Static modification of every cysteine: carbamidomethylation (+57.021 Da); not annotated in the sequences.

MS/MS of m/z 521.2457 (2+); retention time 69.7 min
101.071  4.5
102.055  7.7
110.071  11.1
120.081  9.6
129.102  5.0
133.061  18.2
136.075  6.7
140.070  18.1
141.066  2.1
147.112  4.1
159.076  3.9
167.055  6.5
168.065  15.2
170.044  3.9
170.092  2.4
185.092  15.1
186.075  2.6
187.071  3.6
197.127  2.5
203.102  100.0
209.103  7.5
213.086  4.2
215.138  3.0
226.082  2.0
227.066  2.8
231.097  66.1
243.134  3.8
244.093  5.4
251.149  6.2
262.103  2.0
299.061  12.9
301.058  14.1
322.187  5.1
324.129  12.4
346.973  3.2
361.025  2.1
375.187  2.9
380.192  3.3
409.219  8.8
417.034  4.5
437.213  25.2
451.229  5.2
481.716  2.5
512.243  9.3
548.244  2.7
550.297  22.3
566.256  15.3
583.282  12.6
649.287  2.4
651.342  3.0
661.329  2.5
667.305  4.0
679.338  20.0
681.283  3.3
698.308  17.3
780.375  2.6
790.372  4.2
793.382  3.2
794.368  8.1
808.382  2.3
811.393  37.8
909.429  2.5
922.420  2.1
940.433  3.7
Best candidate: TELDAHLEN, probability 99%
PTMs: none
Elemental formula: C43H68N12O18
Intensity explained: 67%
Bonds covered: 8 of 8
From protein: Endophilin-B1 (SH3GLB1, Q9Y371)
Measured neutral mass: 1040.477 Da
Order not shown by the fragments: none
Explained peaks:
133.061,y1 +N
262.103,y2 +E
375.187,y3 +L
512.243,y4 +H
583.282,y5 +A
698.308,y6 +D
811.393,y7 +L
940.433,y8 +E
231.097,b2 +TE
667.305,b6
909.429,b8 +LE
244.093,y2-18
566.256,y5-17
681.283,y6-17
793.382,y7-18
794.368,y7-17
922.420,y8-18
213.086,b2-18
649.287,b6-18
203.102,a2
159.076,int DA-28
187.071,int DA
209.103,int AH
215.138,int EL-28
243.134,int EL
251.149,int HL
322.187,int AHL
324.129,int DAH
380.192,int HLE
437.213,int LDAH
451.229,int AHLE
102.055,immonium E
110.071,immonium H

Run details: This one is from Homo sapiens. The sample: material: colorectal tissue, microdissected cells (FFPE); clinical group: normal mucosa. Method used for fragmentation: HCD.